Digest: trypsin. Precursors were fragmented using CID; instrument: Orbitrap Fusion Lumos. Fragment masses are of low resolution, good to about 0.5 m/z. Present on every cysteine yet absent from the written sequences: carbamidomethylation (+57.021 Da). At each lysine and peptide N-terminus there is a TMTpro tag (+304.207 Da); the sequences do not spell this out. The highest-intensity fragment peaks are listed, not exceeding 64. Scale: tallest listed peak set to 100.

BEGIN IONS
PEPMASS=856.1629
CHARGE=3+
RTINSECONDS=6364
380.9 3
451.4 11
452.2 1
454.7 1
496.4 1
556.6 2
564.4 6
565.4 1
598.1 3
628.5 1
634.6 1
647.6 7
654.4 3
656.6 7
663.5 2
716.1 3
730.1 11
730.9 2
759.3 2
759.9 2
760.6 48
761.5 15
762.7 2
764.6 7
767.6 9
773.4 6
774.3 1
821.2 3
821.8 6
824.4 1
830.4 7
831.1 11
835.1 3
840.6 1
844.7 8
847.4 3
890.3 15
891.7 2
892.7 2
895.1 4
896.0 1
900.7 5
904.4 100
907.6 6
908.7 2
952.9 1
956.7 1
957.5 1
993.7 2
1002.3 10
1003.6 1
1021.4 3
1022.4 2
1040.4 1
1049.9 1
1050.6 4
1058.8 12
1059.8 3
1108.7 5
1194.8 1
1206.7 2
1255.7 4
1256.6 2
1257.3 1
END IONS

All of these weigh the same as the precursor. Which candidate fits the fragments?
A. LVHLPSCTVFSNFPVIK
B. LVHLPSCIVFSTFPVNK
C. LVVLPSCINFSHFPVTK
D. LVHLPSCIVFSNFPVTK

Selected: A, LVHLPSCTVFSNFPVIK.

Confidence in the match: very strong, 99%
Fragment assignments:
451.4,y1
564.4,y2
760.6,y4
380.9,y4^2
907.6,y5
1108.7,y7
1255.7,y8
900.7,y13^2
654.4,b3
767.6,b4
656.6,b9^2
730.1,b10^2
773.4,b11^2
830.4,b12^2
904.4,b13^2
1002.3,b15^2
1058.8,b16^2
891.7,y13-H2O^2
764.6,b11-H2O^2
895.1,b13-H2O^2
452.2,y1 isotope
565.4,y2 isotope
761.5,y4 isotope
908.7,y5 isotope
1256.6,y8 isotope